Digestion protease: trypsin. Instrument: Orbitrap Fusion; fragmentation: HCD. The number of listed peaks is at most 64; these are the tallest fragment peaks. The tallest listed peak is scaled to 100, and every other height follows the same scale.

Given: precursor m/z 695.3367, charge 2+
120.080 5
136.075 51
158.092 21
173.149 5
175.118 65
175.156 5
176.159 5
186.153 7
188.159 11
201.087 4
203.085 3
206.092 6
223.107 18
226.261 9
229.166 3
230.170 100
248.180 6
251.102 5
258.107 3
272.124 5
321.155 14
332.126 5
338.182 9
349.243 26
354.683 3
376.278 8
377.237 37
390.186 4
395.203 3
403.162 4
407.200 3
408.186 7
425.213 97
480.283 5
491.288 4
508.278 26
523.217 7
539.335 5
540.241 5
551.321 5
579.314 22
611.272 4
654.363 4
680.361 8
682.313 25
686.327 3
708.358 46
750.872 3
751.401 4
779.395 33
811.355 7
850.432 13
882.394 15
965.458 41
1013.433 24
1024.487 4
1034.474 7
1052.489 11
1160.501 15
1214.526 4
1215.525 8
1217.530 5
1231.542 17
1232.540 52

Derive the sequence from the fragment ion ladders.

Precursor (2+) at m/z 695.3367: neutral mass 1388.659 Da.

The y ions, taken from the C-terminus, build up from water plus a proton (19.018):
y1 175.118: +156.100 = R
y2 338.182: +163.064 = Y
y3 425.213: +87.031 = S
y4 540.241: +115.028 = D
y5 611.272: +71.031 = A
y6 682.313: +71.041 = A
y7 811.355: +129.042 = E
y8 882.394: +71.039 = A
y9 1013.433: +131.039 = M
Intact peptide (MH+) less the final y ion: 376.23 = F with the terminal +229.16

b series, read from the N-terminus, starting from a proton (1.007):
b1 377.237: +376.230 = F with the terminal +229.16
b2 508.278: +131.041 = M
b3 579.314: +71.036 = A
b4 708.358: +129.044 = E
b5 779.395: +71.037 = A
b6 850.432: +71.037 = A
b7 965.458: +115.026 = D
b8 1052.489: +87.031 = S
Going from the last b ion to the whole peptide (MH+ minus water): 319.17 = possibly R + Y

Spectrum assigned to [TMT6plex]-FMAEAADSYR (calc. 1388.660 Da).

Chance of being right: 99%
Fragment ions:
- y(1) +R, 175.118
- y(2) +Y, 338.182
- y(3) +S, 425.213
- y(4) +D, 540.241
- y(5) +A, 611.272
- y(6) +A, 682.313
- y(7) +E, 811.355
- y(8) +A, 882.394
- y(9) +M, 1013.433
- b(1) +[TMT6plex]-F, 377.237
- b(2) +M, 508.278
- b(3) +A, 579.314
- b(4) +E, 708.358
- b(5) +A, 779.395
- b(6) +A, 850.432
- b(7) +D, 965.458
- b(8) +S, 1052.489
- y(1)-NH3, 158.092
- y(2)-NH3, 321.155
- y(3)-H2O, 407.200
- y(3)-NH3, 408.186
- y(4)-NH3, 523.217
- b(8)-H2O, 1034.474
- a(1), 349.243
- a(2), 480.283
- a(3), 551.321
- a(4), 680.361
- a(5), 751.401
- parent-H2O^2+, 686.327
- int(AE), 201.087
- int(MA), 203.085
- int(SY-CO), 223.107
- int(SY), 251.102
- int(AAD), 258.107
- int(AEA), 272.124
- int(MAE), 332.126
- int(MAEA), 403.162
- immonium F, 120.080
- immonium Y, 136.075
- tag ion, 230.170